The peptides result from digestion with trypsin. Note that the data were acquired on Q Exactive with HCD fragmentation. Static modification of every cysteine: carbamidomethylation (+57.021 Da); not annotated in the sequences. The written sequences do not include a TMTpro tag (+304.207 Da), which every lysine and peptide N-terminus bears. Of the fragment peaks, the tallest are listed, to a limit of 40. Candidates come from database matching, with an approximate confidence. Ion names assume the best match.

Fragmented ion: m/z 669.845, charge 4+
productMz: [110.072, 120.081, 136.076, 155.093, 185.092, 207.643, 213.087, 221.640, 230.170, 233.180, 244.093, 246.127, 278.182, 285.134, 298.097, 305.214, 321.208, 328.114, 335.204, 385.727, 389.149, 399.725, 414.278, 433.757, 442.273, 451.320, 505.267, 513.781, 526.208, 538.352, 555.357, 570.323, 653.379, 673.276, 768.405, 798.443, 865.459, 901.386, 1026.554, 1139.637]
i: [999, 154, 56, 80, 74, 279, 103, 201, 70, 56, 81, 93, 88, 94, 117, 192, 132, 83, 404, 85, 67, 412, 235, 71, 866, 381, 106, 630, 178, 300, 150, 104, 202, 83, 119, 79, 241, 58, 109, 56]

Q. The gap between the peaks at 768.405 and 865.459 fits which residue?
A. The gap comes to 97.054. The residue that fits is proline (P), residue mass 97.053.

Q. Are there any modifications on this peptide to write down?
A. Yes, it has deamidation on N14.

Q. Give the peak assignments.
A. 451.320 y1, 538.352 y2, 653.379 y3, 768.405 y4, 865.459 y5, 442.273 b1, 221.640 b1^2, 555.357 b2, 278.182 b2^2, 335.204 b3^2, 798.443 b4, 399.725 b4^2, 1026.554 b6, 513.781 b6^2, 1139.637 b7, 570.323 b7^2, 505.267 b6-17^2, 414.278 a1, 185.092 internal DP-28, 213.087 internal DP, 244.093 internal NE, 285.134 internal FH, 298.097 internal HC, 328.114 internal DPN(deam), 389.149 internal CID, 526.208 internal HCID, 110.072 imm H, 120.081 imm F, 305.214 cleaved tag

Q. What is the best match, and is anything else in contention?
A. HLNEIDLFHCIDPN(deam)DSK, 0.99

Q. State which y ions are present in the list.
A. y1, y2, y3, y4 and y5.

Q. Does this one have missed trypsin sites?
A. No site was missed.

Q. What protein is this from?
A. Prostaglandin E synthase 3 (PTGES3, Q15185), residues 49 to 65.

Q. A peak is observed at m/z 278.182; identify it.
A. What appears at m/z 278.182 is b2^2, namely the first 2 residues (HL), charge 2+.